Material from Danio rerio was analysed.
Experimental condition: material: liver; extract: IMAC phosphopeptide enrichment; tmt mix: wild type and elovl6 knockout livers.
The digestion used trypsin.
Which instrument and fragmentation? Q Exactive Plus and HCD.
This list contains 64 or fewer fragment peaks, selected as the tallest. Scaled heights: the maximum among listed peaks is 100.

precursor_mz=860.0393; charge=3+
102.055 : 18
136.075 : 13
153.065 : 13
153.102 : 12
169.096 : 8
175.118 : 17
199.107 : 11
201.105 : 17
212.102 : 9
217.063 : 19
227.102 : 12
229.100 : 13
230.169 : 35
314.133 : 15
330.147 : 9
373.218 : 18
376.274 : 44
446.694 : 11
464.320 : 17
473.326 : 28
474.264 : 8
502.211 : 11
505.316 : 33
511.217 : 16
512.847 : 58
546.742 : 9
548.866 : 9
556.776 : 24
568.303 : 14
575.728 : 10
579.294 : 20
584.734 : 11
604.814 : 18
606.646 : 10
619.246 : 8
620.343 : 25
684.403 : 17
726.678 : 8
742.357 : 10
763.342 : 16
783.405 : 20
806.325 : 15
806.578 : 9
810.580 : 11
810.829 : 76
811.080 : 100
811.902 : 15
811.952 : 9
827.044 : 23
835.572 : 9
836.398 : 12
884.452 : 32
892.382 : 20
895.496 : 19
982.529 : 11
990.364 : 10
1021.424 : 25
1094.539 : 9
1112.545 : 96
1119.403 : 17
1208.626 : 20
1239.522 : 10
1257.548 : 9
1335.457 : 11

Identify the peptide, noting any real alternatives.
#1 (+229.16)-GYES(+79.97)DEEM(+15.99)SLPMTYDEK(+229.16)	confident, 99%

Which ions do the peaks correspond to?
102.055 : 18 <E immonium>
136.075 : 13 <Y immonium>
153.065 : 13 <unassigned>
153.102 : 12 <unassigned>
169.096 : 8 <unassigned>
175.118 : 17 <unassigned>
199.107 : 11 <unassigned>
201.105 : 17 <unassigned>
212.102 : 9 <unassigned>
217.063 : 19 <unassigned>
227.102 : 12 <unassigned>
229.100 : 13 <unassigned>
230.169 : 35 <tag ion>
314.133 : 15 <unassigned>
330.147 : 9 <internal PMT>
373.218 : 18 <unassigned>
376.274 : 44 <y1>
446.694 : 11 <unassigned>
464.320 : 17 <unassigned>
473.326 : 28 <unassigned>
474.264 : 8 <unassigned>
502.211 : 11 <unassigned>
505.316 : 33 <y2>
511.217 : 16 <unassigned>
512.847 : 58 <unassigned>
546.742 : 9 <unassigned>
548.866 : 9 <unassigned>
556.776 : 24 <y7^2>
568.303 : 14 <unassigned>
575.728 : 10 <unassigned>
579.294 : 20 <b3>
584.734 : 11 <unassigned>
604.814 : 18 <unassigned>
606.646 : 10 <unassigned>
619.246 : 8 <unassigned>
620.343 : 25 <y3>
684.403 : 17 <unassigned>
726.678 : 8 <unassigned>
742.357 : 10 <unassigned>
763.342 : 16 <b5-H3PO4>
783.405 : 20 <y4>
806.325 : 15 <unassigned>
806.578 : 9 <unassigned>
810.580 : 11 <unassigned>
810.829 : 76 <unassigned>
811.080 : 100 <unassigned>
811.902 : 15 <unassigned>
811.952 : 9 <unassigned>
827.044 : 23 <unassigned>
835.572 : 9 <unassigned>
836.398 : 12 <unassigned>
884.452 : 32 <y5>
892.382 : 20 <b6-H3PO4>
895.496 : 19 <unassigned>
982.529 : 11 <unassigned>
990.364 : 10 <b6>
1021.424 : 25 <b7-H3PO4>
1094.539 : 9 <y7-H2O>
1112.545 : 96 <y7>
1119.403 : 17 <b7>
1208.626 : 20 <unassigned>
1239.522 : 10 <unassigned>
1257.548 : 9 <unassigned>
1335.457 : 11 <b9-H2O>

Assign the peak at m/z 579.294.
mz=579.294; ion=b3; description=the first 3 residues (GYE), charge 1+

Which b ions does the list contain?
b3, b6 and b7.

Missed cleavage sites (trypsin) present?
Zero missed sites.

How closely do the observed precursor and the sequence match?
A theoretical m/z of 860.0388 puts the error at +0.6 ppm.